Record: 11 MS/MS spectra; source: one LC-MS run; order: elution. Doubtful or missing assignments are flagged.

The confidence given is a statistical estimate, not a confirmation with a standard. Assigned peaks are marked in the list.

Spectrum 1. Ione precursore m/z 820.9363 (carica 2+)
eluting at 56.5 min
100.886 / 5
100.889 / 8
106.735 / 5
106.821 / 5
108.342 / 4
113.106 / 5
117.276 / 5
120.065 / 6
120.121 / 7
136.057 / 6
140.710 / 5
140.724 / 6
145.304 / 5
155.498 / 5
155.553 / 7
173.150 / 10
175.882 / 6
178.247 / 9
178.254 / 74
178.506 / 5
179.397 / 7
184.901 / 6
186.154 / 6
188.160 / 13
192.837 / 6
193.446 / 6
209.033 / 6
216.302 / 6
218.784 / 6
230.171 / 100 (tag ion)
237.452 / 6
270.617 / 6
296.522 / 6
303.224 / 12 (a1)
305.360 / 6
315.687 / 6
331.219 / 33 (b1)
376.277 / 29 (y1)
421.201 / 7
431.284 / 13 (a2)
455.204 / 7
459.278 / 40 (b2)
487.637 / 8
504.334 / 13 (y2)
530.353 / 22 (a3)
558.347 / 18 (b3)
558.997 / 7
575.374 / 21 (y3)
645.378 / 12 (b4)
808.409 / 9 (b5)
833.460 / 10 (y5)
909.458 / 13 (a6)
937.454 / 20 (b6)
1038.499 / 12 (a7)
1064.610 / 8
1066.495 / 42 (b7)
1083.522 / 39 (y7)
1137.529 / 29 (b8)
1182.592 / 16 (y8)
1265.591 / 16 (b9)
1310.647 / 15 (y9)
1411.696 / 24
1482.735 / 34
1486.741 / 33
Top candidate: [+229.1629]-TQVSM[+31.9898]EEAQK[+229.1629]
Conf.: 90%
Formula: C62[13C]8H119N15[15N]2O25S; Monoisotopic mass: 1639.8493 Da; From protein: Transcription termination/antitermination protein NusA (nusA, B8FR09); Species: Desulfitobacterium hafniense; Stretches of unproven order: none

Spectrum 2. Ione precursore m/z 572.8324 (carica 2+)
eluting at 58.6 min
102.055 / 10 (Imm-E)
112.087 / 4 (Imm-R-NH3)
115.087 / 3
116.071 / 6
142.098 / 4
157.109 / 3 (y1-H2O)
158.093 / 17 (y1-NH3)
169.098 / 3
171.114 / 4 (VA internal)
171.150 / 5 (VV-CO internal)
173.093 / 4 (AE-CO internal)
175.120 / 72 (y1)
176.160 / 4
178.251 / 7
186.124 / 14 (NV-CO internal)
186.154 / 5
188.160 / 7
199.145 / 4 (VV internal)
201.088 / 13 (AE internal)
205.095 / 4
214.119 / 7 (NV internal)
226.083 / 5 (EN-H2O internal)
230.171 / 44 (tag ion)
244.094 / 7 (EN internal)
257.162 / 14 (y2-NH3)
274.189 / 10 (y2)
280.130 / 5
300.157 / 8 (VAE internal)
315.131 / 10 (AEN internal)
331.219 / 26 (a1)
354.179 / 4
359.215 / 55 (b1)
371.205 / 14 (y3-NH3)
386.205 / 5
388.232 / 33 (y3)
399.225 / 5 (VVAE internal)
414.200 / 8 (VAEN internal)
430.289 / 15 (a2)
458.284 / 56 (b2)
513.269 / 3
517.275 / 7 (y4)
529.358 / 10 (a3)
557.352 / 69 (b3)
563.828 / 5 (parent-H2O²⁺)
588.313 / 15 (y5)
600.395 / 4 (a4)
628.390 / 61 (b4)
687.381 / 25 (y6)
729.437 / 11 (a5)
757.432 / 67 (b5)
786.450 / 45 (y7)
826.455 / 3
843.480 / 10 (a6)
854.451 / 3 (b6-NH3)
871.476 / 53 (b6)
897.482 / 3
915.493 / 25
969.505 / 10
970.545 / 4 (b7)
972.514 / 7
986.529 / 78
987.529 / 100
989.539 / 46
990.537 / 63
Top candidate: [+229.1629]-EVVAENVR
Conf.: 99%
Formula: C46[13C]4H86N13[15N]O16; Monoisotopic mass: 1143.6451 Da; From protein: Single-stranded DNA-binding protein (Dhaf_4935, B8G0J3); Species: Desulfitobacterium hafniense; Stretches of unproven order: none

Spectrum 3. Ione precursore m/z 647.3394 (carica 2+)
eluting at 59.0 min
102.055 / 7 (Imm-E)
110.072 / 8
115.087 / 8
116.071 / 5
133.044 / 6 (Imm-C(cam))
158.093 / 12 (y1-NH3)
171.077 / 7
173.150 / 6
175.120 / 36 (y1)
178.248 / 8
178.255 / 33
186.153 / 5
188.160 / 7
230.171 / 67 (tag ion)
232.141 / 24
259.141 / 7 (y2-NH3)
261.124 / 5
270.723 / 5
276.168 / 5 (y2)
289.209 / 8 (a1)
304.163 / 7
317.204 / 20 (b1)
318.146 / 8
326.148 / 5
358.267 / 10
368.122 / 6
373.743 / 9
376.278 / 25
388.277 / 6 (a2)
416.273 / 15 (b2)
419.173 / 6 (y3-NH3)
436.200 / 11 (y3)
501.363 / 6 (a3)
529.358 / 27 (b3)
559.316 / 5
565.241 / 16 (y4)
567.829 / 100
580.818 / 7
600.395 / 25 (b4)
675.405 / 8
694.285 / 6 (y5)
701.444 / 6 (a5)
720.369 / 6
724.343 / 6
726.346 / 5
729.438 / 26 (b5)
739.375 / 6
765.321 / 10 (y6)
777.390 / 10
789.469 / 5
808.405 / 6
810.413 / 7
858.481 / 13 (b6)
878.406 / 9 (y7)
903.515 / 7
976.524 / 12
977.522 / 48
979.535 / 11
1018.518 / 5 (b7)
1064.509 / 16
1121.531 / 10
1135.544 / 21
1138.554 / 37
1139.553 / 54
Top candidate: [+229.1629]-SVIAEEC[+57.0215]TR
Conf.: 99%
Formula: C50[13C]4H93N14[15N]O19S; Monoisotopic mass: 1292.6597 Da; From protein: Sulfite reductase, dissimilatory-type alpha subunit (Dhaf_0252, B8G0Q1); Species: Desulfitobacterium hafniense; Stretches of unproven order: none

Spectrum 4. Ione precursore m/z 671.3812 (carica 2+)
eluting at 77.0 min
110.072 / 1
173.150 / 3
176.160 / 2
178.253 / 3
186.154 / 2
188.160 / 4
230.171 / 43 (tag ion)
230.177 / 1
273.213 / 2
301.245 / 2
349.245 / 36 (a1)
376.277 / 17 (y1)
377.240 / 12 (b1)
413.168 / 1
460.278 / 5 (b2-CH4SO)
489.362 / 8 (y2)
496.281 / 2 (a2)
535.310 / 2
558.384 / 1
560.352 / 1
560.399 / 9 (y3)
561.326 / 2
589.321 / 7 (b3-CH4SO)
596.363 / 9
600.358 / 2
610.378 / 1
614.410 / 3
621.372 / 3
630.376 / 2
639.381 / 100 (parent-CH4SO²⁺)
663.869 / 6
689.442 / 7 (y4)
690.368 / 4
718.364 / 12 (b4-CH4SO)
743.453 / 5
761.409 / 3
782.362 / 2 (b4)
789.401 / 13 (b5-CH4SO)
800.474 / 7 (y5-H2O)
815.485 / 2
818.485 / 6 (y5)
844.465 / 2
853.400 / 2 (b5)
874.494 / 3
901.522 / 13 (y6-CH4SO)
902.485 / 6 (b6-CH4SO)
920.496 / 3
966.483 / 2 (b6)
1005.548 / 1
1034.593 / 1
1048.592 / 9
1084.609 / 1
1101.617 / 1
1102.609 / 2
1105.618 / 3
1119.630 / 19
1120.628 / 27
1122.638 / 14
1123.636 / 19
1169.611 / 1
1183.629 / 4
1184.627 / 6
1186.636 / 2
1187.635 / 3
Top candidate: [+229.1629]-FM[+15.9949]EEALK[+229.1629]
Conf.: 99%
Formula: C55[13C]8H102N10[15N]2O17S; Monoisotopic mass: 1340.7416 Da; From protein: Glutamate dehydrogenase (Dhaf_4852, B8G0B1); Species: Desulfitobacterium hafniense; Stretches of unproven order: none

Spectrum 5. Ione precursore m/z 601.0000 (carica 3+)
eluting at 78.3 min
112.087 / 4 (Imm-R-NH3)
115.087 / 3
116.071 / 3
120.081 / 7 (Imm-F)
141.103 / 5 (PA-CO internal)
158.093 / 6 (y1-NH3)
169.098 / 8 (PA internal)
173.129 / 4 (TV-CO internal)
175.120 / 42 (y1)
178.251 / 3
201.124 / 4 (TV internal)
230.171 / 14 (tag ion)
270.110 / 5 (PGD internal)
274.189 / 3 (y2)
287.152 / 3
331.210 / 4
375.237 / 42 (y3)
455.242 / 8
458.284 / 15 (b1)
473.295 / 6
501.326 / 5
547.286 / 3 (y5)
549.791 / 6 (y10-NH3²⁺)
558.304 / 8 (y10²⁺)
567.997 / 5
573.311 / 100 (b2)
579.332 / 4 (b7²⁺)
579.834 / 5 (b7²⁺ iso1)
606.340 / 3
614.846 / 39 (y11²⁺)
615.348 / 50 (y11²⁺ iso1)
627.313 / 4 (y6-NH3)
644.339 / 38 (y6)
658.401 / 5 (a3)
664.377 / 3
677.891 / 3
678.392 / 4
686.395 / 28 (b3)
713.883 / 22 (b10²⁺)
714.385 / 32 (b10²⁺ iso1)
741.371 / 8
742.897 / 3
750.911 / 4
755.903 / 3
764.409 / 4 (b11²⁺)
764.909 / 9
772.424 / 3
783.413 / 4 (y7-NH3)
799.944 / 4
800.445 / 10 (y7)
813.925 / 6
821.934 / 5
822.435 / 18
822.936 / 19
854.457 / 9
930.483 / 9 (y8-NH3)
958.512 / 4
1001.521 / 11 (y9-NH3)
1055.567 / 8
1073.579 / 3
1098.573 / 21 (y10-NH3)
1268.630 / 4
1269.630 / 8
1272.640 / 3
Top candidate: [+229.1629]-K[+100.0160]DLPAFRPGDTVR
Conf.: 90%
Formula: C77[13C]4H130N21[15N]O24; Monoisotopic mass: 1799.9733 Da; From protein: Large ribosomal subunit protein bL19 (rplS, B8FRL1); Species: Desulfitobacterium hafniense; Stretches of unproven order: P4-F6, G9-D10

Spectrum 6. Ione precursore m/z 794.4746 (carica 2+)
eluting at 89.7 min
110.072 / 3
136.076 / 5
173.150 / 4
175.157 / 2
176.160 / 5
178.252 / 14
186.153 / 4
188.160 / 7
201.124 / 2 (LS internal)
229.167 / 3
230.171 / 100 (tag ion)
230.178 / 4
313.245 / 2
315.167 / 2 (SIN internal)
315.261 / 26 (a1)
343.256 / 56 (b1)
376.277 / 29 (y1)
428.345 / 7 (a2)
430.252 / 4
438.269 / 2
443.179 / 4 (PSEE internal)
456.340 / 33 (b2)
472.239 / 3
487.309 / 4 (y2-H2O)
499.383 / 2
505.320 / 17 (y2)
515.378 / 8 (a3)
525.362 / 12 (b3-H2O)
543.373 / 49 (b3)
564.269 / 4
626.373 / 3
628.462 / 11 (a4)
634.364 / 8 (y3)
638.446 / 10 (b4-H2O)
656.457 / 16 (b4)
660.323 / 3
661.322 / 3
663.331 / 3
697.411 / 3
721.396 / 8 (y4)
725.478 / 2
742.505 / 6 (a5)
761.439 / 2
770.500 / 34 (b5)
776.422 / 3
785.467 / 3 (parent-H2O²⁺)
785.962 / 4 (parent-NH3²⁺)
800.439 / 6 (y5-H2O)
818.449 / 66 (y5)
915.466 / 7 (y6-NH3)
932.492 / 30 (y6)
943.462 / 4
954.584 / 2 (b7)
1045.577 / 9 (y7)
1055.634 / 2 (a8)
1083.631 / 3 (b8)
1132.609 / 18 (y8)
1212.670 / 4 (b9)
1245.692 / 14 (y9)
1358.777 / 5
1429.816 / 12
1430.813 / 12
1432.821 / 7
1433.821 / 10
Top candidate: [+229.1629]-LLSINPSEEK[+229.1629]
Conf.: 99%
Formula: C65[13C]8H124N14[15N]2O22; Monoisotopic mass: 1586.9285 Da; From protein: DNA gyrase subunit A (gyrA, B8FXX1); Species: Desulfitobacterium hafniense; Stretches of unproven order: none

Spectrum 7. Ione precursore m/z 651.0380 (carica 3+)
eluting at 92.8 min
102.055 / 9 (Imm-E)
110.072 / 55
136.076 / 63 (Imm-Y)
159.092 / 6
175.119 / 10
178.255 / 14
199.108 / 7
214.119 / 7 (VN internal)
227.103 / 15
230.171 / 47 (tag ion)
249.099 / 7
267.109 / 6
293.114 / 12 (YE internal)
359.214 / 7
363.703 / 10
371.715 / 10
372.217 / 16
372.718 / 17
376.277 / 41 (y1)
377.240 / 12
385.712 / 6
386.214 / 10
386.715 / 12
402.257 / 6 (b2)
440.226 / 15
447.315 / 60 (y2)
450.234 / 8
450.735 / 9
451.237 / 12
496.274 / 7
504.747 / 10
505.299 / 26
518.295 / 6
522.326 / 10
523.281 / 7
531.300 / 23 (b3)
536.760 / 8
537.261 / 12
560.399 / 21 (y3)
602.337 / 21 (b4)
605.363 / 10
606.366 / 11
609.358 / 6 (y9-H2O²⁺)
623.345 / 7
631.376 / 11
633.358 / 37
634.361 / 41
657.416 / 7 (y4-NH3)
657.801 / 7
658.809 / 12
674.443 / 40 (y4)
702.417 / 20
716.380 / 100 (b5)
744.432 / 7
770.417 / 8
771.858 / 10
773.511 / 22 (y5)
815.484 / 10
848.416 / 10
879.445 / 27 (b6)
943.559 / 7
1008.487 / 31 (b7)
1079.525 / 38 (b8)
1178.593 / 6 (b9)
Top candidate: [+229.1629]-ATEANYEAVVNLAK[+229.1629]
Conf.: 99%
Formula: C81[13C]8H145N19[15N]2O27; Monoisotopic mass: 1950.0828 Da; From protein: CO dehydrogenase/acetyl-CoA synthase delta subunit, TIM barrel (Dhaf_2796, B8FXA1); Species: Desulfitobacterium hafniense; Stretches of unproven order: A1-T2

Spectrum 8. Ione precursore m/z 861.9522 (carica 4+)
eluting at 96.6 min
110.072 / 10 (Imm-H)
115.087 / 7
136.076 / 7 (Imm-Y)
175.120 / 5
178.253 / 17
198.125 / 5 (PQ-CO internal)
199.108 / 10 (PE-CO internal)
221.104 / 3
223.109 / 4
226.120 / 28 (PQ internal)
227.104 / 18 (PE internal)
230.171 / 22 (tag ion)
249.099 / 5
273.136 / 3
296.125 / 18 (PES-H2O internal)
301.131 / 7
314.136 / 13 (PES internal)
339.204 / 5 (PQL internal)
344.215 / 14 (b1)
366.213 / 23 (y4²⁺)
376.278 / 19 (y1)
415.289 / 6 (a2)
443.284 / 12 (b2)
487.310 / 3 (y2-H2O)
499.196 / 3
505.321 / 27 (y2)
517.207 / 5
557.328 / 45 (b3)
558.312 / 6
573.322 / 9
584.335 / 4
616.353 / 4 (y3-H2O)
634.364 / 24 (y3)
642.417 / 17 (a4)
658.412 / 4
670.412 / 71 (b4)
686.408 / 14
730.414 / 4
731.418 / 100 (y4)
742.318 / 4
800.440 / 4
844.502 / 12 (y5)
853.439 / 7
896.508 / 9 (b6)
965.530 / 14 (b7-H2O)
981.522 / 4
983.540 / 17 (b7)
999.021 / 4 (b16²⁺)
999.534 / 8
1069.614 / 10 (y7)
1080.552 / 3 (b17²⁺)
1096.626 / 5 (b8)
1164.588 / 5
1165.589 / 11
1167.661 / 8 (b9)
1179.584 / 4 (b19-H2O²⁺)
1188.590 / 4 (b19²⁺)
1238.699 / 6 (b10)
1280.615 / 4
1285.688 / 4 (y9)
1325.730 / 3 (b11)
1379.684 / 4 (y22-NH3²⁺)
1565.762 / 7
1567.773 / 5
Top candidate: [+229.1629]-NVNIPESIAASYQVQH[+15.9949]YSEPQLPEEK[+229.1629]
Conf.: 70%

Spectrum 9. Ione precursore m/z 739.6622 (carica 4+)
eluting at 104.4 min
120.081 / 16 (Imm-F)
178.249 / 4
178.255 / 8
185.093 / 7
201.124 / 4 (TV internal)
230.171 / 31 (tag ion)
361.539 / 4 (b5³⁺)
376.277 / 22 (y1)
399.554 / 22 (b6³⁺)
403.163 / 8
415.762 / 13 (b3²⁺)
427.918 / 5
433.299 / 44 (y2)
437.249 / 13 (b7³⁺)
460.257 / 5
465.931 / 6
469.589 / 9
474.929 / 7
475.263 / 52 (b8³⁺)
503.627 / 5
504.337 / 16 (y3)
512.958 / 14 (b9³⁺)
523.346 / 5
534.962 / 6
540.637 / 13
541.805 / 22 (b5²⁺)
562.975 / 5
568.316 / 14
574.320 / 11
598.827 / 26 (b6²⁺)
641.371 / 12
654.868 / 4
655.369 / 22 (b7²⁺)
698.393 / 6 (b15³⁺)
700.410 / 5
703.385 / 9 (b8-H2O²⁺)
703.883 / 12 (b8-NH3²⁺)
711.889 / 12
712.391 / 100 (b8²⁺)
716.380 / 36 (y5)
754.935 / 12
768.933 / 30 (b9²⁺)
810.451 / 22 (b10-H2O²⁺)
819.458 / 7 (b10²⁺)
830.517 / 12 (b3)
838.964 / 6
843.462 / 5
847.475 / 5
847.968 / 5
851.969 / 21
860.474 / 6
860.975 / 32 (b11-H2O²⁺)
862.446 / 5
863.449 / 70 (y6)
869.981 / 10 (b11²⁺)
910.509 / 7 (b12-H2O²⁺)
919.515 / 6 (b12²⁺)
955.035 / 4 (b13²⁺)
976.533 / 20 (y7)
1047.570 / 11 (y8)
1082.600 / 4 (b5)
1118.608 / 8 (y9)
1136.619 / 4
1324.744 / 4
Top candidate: [+229.1629]-QK[+229.1629]DHDNLNITTVAALFD[-18.0106]DAGK[+229.1629]
Conf.: 45%
Alternative assignments: [+229.1629]-QK[+229.1629]DHDNLNITTVAALFDD[-18.0106]AGK[+229.1629] - 40%
From protein: Peptidoglycan-binding LysM (Dhaf_2242, B8FSR2); Species: Desulfitobacterium hafniense

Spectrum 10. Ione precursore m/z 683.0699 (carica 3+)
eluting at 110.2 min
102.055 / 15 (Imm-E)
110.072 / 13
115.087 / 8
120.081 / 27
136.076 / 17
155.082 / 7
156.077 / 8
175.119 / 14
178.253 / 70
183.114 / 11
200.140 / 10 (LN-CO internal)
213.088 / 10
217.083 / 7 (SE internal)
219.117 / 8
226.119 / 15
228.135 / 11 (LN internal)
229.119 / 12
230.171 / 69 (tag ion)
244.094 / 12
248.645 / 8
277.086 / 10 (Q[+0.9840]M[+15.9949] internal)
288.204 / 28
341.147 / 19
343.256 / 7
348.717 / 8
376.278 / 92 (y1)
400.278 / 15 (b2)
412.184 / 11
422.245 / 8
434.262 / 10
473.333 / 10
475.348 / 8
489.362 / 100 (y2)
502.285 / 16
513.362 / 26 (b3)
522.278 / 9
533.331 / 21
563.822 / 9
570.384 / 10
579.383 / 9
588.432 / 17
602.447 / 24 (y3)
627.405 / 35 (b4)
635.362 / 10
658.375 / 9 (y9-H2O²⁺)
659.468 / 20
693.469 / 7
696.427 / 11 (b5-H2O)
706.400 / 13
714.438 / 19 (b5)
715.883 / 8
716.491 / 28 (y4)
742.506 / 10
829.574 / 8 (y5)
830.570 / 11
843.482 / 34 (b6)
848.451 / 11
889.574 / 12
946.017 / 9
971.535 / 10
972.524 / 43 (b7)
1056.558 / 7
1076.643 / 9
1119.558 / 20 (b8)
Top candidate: [+229.1629]-AVLNSEQ[+0.9840]M[+15.9949]VLNIIK[+229.1629]
Conf.: 99%
Formula: C85[13C]8H161N19[15N]2O27S; Monoisotopic mass: 2046.1801 Da; From protein: DNA gyrase subunit A (gyrA, B8FXX1); Species: Desulfitobacterium hafniense; Stretches of unproven order: A1-V2

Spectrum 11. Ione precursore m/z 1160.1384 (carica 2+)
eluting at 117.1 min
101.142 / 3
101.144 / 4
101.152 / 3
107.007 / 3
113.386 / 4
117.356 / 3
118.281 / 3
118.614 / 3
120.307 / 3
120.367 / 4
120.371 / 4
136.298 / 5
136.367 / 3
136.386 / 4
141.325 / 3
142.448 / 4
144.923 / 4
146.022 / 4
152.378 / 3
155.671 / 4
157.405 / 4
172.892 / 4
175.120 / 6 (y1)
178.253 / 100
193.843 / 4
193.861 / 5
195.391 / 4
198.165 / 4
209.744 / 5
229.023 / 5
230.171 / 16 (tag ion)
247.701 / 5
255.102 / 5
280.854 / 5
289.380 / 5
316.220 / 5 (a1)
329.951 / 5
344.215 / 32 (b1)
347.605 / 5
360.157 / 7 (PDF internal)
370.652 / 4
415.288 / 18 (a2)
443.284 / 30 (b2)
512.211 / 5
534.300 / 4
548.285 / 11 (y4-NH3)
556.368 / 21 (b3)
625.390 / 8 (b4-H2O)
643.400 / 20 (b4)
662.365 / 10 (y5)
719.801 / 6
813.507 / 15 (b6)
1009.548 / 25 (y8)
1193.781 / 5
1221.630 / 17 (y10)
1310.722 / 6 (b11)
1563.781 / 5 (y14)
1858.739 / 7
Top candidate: [+229.1629]-NVISLGVGEPDFVTPW[+3.9949]TVR
Conf.: 85%
Formula: C103[13C]4H168N25[15N]O31; Monoisotopic mass: 2318.2473 Da; From protein: Aminotransferase (Dhaf_2403, B8FTJ7); Species: Desulfitobacterium hafniense; Stretches of unproven order: V7-E9, P10-D11, F12-T14, P15-V18

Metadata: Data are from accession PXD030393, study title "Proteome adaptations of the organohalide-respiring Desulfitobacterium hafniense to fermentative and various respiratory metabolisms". The sample derives from Desulfitobacterium hafniense DCB-2. Desulfitobacterium hafniense strain DCB-2 was grown in six conditions (pyruvate fermentation and five respiratory combinations of electron donors: pyruvate, lactate, H2; and acceptors: fumarate, the organohalide 3-chloro-4-hydroxyphenylacetate) to identify proteins linked to each energy metabolism. Triplicate cultures (18 samples) were split over two TMT10plex sets with a pooled bridge channel, each set fractionated into 12 OFF-Gel fractions. Sample conditions: strain: DCB-2; material: cells; extract: OFF-Gel peptide fraction; fraction: 02. The sample was digested using trypsin. Instrument: Orbitrap Fusion Lumos (fragmentation by HCD).